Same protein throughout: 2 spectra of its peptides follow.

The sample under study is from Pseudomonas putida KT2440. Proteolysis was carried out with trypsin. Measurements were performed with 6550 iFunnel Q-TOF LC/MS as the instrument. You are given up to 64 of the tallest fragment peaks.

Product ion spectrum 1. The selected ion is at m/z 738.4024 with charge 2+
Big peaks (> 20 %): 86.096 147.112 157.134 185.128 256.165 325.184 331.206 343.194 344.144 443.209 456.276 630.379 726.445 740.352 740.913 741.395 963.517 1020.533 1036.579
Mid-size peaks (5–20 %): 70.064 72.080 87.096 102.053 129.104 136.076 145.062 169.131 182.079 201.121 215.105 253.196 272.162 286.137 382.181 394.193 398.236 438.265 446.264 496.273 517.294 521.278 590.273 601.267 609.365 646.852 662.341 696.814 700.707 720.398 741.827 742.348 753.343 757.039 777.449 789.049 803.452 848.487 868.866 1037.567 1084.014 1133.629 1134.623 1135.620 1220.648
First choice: ALASLGDAFLAGIEK - high, 99%
Fragment annotation: 86.096 immonium L/I, 147.112 y1, 157.134 a2, 185.128 b2, 201.121 internal SL, 256.165 b3, 272.162 internal LAS, 286.137 internal LGD, 325.184 b4-H2O, 343.194 b4, 438.265 b5-H2O, 446.264 y4, 456.276 b5, 517.294 y5, 630.379 y6, 777.449 y7, 848.487 y8, 963.517 y9, 1020.533 y10, 1133.629 y11, 1220.648 y12

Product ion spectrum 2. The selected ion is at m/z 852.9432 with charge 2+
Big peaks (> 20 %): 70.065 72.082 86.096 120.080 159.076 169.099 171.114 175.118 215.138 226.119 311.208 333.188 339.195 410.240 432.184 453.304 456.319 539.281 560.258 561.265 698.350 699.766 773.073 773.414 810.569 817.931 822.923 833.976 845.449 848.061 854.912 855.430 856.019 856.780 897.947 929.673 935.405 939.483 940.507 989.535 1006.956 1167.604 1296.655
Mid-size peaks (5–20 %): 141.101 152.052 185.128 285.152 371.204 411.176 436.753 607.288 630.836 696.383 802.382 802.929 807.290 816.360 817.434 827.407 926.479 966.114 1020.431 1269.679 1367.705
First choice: APGLAEQVLEFIFDR - high, 99%
Fragment annotation: 70.065 immonium P, 72.082 immonium V, 86.096 immonium L/I, 120.080 immonium F, 141.101 a2, 169.099 b2, 175.118 y1, 226.119 b3, 410.240 b5, 539.281 b6, 817.434 y14 2+, 817.931 y14 2+ 13C, 939.483 y7

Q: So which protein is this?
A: Glycine--tRNA ligase beta subunit (glyS, Q88RR9).

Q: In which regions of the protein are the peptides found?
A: ALASLGDAFLAGIEK (19-33), APGLAEQVLEFIFDR (512-526).

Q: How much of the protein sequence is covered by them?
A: 30 of its 684 residues (4%).